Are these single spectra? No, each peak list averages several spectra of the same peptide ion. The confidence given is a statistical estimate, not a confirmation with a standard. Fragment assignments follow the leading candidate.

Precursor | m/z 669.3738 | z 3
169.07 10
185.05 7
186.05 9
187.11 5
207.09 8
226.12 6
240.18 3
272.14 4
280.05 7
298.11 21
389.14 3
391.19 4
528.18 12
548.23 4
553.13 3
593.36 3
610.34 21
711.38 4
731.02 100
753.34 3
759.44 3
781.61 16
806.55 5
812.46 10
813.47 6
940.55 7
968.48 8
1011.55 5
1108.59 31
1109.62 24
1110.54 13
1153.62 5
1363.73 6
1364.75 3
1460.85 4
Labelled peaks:
280.05	b3-H2O
298.11	b3
528.18	b5-H2O
593.36	y5-NH3
610.34	y5
711.38	y6
731.02	y14++
781.61	y15++
812.46	y7
813.47	y7 iso1
940.55	y8
1011.55	y9
1108.59	y10
1109.62	y10 iso1
1363.73	y13
1364.75	y13 iso1
1460.85	y14
Candidate sequences: {"PLSFTPGPTPAQTTPKPIR": 0.98}
Modifications: none
Chemical formula: C92H148N24O26
Calculated monoisotopic mass: 2005.0997 Da
Order taken from the database: P1-S3, G7-T9, P15-R19

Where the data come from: The sample was sourced from Zea mays. Peptides were fragmented with HCD. Fragment masses are of low resolution, good to about 0.5 m/z.